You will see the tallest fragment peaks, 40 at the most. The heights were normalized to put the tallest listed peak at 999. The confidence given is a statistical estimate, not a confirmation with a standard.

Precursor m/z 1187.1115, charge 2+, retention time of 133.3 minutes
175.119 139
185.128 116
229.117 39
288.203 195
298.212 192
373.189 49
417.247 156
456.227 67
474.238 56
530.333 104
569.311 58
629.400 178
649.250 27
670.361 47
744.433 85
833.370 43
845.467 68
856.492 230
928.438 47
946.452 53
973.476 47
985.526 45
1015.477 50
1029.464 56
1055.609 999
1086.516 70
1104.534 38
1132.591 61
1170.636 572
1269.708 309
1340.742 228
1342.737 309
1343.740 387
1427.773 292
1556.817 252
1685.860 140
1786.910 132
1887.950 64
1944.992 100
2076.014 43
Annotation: y1 +R (175.119), y2 +L (288.203), y3 +E (417.247), y4 +I (530.333), y5 +V (629.400), y6 +D (744.433), y7 +T (845.467), y9 +PL (1055.609), y10 +D (1170.636), y11 +V (1269.708), y12 +A (1340.742), y13 +S (1427.773), y14 +E (1556.817), y15 +E (1685.860), y16 +T (1786.910), y17 +T (1887.950), y18 +G (1944.992), y19 +M (2076.014), b2 +IA (185.128), b3 +I (298.212), b9 (946.452), b11 +SA (1104.534), b6-H2O (569.311), b7-H2O (670.361), b9-H2O (928.438), b10-H2O (1015.477), b11-H2O (1086.516), int AIMG (373.189)
Rank 1: IAIMGTTEESAVDPLTDVIELR
Conf.: 0.99
Modifications: none | Theoretical neutral mass: 2372.2145 Da | Error: -2.5 ppm | Share of listed intensity explained: 78% | Backbone bonds with an ion: 19 of 21 | Protein's organism: Nematostella vectensis | Cleavage: one end was not made by the enzyme | Residues whose order the peaks leave open: I1-A2, P14-L15

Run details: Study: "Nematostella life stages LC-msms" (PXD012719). The sample analysed here came from Nematostella vectensis. The proteins had been digested by trypsin. These are HCD spectra acquired on Q Exactive.